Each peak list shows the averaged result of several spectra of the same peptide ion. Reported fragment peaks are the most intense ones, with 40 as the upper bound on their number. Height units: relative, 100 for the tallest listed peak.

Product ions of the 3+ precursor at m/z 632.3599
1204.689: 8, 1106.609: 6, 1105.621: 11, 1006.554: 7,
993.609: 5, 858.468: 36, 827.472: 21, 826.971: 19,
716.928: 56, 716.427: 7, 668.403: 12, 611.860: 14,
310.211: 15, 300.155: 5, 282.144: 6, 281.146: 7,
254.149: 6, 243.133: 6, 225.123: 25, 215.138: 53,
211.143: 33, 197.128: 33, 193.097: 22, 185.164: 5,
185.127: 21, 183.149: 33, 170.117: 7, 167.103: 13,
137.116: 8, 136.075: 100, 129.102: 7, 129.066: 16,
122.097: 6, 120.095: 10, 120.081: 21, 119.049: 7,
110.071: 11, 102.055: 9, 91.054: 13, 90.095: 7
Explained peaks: 102.055 = a1, 136.075 = Imm-Y, 183.149 = internal-PL-CO, 185.127 = y1, 211.143 = internal-PL, 215.138 = a2, 225.123 = b2-H2O, 243.133 = b2, 282.144 = b3-H2O, 300.155 = b3, 310.211 = internal-PLV, 611.860 = y11^2+, 668.403 = y12^2+, 716.928 = y13^2+, 826.971 = y15^2+, 827.472 = y15^2+ 13C, 858.468 = y8, 1106.609 = y10-NH3
Proposed peptide: EIGYPLVVR[Label:13C(6)15N(4)]PSYVLGGR[Label:13C(6)15N(4)]
ID confidence: confident
Modified residues: a heavy SILAC label on R9 and a heavy SILAC label on R17; Molecular formula: C75[13C]12H139N15[15N]8O23; Explained intensity: 66%; Bond coverage: 7 of 16; Source protein: Carbamoyl phosphate synthase large chain (carB, P00968); Residues: 707-723; Species: Escherichia coli; Stretches of unproven order: E1-I2, V7-R9, P10-G16

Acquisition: The biological source of the sample is Escherichia coli. Fragmentation was done with HCD.